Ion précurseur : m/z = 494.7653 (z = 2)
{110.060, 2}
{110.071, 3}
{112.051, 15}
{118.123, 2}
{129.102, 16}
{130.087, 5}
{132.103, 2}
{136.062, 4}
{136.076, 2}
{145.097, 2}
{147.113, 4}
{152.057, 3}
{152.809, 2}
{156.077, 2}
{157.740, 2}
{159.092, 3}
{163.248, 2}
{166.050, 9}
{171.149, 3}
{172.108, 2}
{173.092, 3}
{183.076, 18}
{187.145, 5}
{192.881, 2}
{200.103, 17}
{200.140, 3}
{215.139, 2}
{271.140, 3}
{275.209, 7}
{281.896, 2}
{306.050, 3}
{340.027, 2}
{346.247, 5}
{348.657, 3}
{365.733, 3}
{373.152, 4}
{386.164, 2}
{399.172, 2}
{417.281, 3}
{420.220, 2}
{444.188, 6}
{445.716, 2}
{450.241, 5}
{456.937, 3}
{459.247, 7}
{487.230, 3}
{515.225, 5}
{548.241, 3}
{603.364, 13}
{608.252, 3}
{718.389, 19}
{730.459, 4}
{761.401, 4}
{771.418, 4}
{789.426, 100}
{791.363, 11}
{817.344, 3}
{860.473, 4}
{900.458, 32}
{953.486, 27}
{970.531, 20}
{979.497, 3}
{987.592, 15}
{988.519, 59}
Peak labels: 129.102: y1-18, 130.087: y1-17, 147.113: y1, 159.092: imm(W), 172.108: a2, 183.076: b2-17, 200.103: b2, 200.140: internal AK, 271.140: b3, 275.209: y2, 346.247: y3, 373.152: internal ADW, 386.164: b4, 417.281: y4, 444.188: internal ADWA, 450.241: y8-18(2+), 459.247: y8(2+), 603.364: y5, 718.389: y6, 771.418: y7-18, 789.426: y7, 900.458: y8-17, 988.519: p
Proposed peptides:
1. AQADWAAKK | 99%
PTMs: none; Molecular formula: C44H69N13O13; Calculated mass: 987.5138 Da; Mass error: +2.3 ppm; Share of listed intensity explained: 64%; Protein's organism: Homo sapiens; Observed mass: 987.516 Da; Order not fixed by the main ion series: none

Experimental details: The sample comes from Homo sapiens. There was no protease digestion in this experiment. Mass spectrometer: Orbitrap Ascend.